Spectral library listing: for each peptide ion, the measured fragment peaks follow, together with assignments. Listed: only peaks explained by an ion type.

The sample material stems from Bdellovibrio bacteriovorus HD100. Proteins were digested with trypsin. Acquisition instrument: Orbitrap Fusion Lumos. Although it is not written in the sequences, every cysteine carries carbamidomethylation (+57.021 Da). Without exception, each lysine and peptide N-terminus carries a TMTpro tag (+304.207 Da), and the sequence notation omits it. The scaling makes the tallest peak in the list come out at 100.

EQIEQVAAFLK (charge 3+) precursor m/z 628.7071
120.080[34] = Imm-F
230.113[8] = internal EQ-CO
240.097[10] = internal EQ-H2O
243.133[7] = internal IE
258.108[9] = internal EQ
305.213[16] = whole tag
434.255[9] = b1
451.318[100] = y1
562.313[65] = b2
564.402[53] = y2
647.404[7] = a3
675.397[66] = b3
711.469[32] = y3
782.505[20] = y4
804.439[40] = b4
853.544[12] = y5
932.497[48] = b5
1102.606[4] = b7
1173.628[4] = b8
Probability: 99%

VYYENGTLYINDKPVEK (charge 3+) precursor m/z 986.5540
305.214[22] = whole tag
404.282[64] = b1
451.318[35] = y1
567.347[24] = b2
580.361[19] = y2
604.896[40] = y5++
730.407[22] = b3
776.480[100] = y4
859.456[27] = b4
1091.603[15] = b13++
1131.551[16] = b7
1244.651[26] = b8
1277.684[16] = y16++
Probability: 99%